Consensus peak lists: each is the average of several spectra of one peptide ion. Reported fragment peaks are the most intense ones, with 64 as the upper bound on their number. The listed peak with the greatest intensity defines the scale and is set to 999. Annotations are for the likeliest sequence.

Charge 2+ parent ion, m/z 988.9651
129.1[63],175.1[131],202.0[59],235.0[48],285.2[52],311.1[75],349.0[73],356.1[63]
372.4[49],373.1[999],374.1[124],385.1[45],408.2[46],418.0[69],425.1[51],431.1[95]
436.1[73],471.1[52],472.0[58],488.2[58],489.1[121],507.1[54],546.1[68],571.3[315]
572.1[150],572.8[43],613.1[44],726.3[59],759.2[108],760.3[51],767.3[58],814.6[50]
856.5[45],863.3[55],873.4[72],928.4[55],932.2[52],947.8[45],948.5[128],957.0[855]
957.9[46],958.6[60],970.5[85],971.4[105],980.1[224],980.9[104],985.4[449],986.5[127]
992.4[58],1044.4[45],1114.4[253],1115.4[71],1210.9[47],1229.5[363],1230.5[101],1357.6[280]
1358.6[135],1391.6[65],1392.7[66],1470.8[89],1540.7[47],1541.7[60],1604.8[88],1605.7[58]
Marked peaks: 175.1 y1 | 373.1 y3 | 488.2 y4 | 759.2 y7 | 985.4 y9 | 1114.4 y10 | 1229.5 y11 | 1357.6 y12 | 1470.8 y13 | 1541.7 y14 | 202.0 b2 | 349.0 b3 | 436.1 b4 | 507.1 b5 | 863.3 b8 | 992.4 b9 | 1604.8 b15 | 356.1 y3-NH3 | 471.1 y4-NH3 | 418.0 b4-H2O | 489.1 b5-H2O | 408.2 a4 | 980.1 precursor-H2O++ | 374.1 y3 isotope | 760.3 y7 isotope | 986.5 y9 isotope | 1115.4 y10 isotope | 1230.5 y11 isotope | 1358.6 y12 isotope | 1605.7 b15 isotope
First choice: NSM(ox)SAIKDEPEGTIDPTR 0.99
Mods: oxidation on M3 | Formula: C80H133N23O33S | Calculated monoisotopic mass: 1975.9157 Da

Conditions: Sample from Zea mays. Ion dissociation was performed by HCD. Fragment m/z values are accurate only to about 0.5.